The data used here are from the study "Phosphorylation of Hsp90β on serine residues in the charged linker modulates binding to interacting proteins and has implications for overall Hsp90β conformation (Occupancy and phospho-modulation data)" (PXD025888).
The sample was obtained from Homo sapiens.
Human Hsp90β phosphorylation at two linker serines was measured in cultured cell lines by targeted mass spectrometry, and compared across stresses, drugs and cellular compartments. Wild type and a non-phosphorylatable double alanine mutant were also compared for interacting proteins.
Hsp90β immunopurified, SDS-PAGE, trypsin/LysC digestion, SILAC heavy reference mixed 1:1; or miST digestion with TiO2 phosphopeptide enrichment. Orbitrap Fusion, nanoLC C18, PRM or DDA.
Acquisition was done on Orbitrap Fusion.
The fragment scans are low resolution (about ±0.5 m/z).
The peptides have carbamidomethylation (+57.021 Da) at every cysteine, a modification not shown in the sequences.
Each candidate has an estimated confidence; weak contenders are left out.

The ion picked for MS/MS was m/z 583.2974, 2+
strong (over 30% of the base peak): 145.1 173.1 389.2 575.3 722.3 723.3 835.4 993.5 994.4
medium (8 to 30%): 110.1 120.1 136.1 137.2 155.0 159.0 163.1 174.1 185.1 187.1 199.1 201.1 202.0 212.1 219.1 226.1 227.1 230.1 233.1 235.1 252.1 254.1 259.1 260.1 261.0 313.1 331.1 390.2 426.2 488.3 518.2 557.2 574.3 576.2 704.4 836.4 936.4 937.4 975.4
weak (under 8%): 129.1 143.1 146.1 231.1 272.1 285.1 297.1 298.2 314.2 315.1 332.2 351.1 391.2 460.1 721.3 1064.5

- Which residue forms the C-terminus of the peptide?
  Arginine (R).

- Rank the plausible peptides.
  TAGTLFGEGFR(+10)
Conf.: 99%

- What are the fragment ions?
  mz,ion
722.3,y6
145.1,a2
173.1,b2
993.5,y9
575.3,y5
389.2,y3
835.4,y7
994.4,y9+i
723.3,y6+i
120.1,immonium F
185.1,y1
230.1,b3
313.1,b4-18
576.2,y5+i
836.4,y7+i
936.4,y8
975.4,y9-18
212.1,b3-18
518.2,y4
557.2,y5-18
331.1,b4
426.2,b5-18
155.0,b2-18
390.2,y3+i
574.3,p-18(2+)
704.4,y6-18
937.4,y8+i
315.1,y2-17
332.2,y2
1064.5,y10

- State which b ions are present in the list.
  b2, b3 and b4.

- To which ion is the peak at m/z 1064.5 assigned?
  What appears at m/z 1064.5 is y10, namely the last 10 residues (AGTLFGEGFR), charge 1+.